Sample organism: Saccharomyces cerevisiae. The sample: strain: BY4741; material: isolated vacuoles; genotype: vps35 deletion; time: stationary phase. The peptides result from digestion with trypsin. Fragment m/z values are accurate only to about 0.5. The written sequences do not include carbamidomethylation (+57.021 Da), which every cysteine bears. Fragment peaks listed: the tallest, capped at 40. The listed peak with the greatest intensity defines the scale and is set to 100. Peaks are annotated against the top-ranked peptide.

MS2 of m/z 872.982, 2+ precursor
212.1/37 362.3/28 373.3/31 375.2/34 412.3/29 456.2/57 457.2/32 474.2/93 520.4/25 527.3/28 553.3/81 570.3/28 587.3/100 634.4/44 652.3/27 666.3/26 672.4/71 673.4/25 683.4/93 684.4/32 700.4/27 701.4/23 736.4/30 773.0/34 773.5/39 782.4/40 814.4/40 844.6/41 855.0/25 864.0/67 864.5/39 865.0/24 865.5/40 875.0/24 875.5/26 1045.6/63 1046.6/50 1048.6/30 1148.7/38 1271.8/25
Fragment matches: 587.3 [b6], 683.4 [b7-NH3], 474.2 [b5], 672.4 [a7 or y12^2], 864.0 [p-H2O^2], 1045.6 [y9], 456.2 [b5-H2O], 1046.6 [y9 13C], 634.4 [y5], 844.6 [y7], 814.4 [b8], 212.1 [b2-NH3], 375.2 [a4], 684.4 [b7-NH3 13C], 373.3 [y3], 570.3 [b6-NH3], 700.4 [b7], 1271.8 [y11], 520.4 [y4]
First choice: NNSSALINSPLNFLIK - 99%
Modifications: none | Intensity explained: 58% | Protein: Probable ferric reductase transmembrane component 8 (FRE8, Q12209) | Residues: 383-398 | Taxon: Saccharomyces cerevisiae | Order not fixed by the main ion series: N1-A5, P10-L11, L14-K16